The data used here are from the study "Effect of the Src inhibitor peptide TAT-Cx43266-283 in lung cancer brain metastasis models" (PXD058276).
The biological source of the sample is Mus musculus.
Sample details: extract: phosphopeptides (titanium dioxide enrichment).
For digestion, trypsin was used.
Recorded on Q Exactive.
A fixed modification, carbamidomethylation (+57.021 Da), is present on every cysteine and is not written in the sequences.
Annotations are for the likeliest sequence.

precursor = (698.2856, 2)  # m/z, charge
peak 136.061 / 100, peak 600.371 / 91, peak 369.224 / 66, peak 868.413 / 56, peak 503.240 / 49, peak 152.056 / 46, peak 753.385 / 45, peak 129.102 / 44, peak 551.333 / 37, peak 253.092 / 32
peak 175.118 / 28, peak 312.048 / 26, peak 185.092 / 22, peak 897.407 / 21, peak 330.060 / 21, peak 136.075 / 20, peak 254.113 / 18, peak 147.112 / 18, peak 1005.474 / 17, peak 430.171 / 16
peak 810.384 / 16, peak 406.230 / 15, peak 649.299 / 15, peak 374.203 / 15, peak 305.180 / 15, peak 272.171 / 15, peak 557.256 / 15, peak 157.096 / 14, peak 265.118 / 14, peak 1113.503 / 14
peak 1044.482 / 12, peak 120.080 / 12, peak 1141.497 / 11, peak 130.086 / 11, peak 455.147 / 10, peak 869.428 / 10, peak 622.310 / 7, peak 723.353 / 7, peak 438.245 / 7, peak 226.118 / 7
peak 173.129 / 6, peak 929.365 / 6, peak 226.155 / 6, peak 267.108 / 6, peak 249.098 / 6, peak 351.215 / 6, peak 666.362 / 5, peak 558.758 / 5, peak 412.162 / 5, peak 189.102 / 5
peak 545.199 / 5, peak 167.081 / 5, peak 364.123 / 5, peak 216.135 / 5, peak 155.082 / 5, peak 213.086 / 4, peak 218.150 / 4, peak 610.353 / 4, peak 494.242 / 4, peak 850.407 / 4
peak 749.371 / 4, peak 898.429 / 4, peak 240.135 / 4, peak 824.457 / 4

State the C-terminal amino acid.
Lysine (K).

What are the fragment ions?
- y1 +K, 147.112
- y2 +A, 218.150
- y3 +S, 305.180
- y4 +T, 406.230
- y6 +SE, 622.310
- y7 +T, 723.353
- y8 +S, 810.384
- y9 +S, 897.407
- y10 +F, 1044.482
- b2 +SP, 185.092
- y1-H2O, 129.102
- y1-NH3, 130.086
- y11-H3PO4, 1113.503
- y11-H3PO4²⁺, 557.256
- b2-H2O, 167.081
- b3-H3PO4, 254.113
- a2, 157.096
- precursor-H3PO4²⁺, 649.299
- imm F, 120.080

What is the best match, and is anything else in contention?
SPS[+79.9663]FSSTSETSAK [high]

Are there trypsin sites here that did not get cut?
No site was missed.

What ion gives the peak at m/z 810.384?
The ion y8 gives the peak at m/z 810.384; it corresponds to the last 8 residues (STSETSAK), charge 1+.